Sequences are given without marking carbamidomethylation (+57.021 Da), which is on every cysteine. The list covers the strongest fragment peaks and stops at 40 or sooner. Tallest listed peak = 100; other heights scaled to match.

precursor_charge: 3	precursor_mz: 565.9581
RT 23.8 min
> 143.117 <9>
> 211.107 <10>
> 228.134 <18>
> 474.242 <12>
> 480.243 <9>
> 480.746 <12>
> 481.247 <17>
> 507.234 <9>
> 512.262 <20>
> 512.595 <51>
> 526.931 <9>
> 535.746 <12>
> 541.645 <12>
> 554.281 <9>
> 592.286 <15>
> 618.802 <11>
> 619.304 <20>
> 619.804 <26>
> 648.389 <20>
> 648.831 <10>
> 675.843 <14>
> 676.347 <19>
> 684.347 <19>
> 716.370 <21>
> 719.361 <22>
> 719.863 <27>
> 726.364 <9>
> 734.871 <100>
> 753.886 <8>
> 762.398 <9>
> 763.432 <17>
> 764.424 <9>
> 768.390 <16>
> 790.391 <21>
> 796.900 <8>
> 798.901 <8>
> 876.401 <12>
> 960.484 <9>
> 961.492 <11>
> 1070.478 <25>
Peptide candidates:
1. VQTALIGHCELQGNR (99%)
Mods: only the fixed ones | Formula: C70H118N24O23S | Precursor mass error: +0.1 ppm | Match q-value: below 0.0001 | Protein: Phage tail sheath protein (FEAC_28460, A0A0D8FR14) | Residues: 270-284 | Protein's organism: Ferrimicrobium acidiphilum | Precursor neutral mass: 1694.852 Da
Marked peaks: b2-NH3 (211.107); b2 (228.134); y4 (474.242); y8++ (507.234); y9++ (535.746); y10++ (592.286); y11++ (648.831); b12++ (675.843); b12++ isotope (676.347); y12++ (684.347); y6 (716.370); y13-NH3++ (726.364); y13++ (734.871); y14-NH3++ (790.391); y14++ (798.901); y7 (876.401); y9 (1070.478)

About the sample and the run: Species of origin: Ferrimicrobium acidiphilum DSM 19497. Sample conditions: strain: DSM 19497; material: cells. Digested with trypsin. Spectra were recorded on Orbitrap Fusion using HCD fragmentation.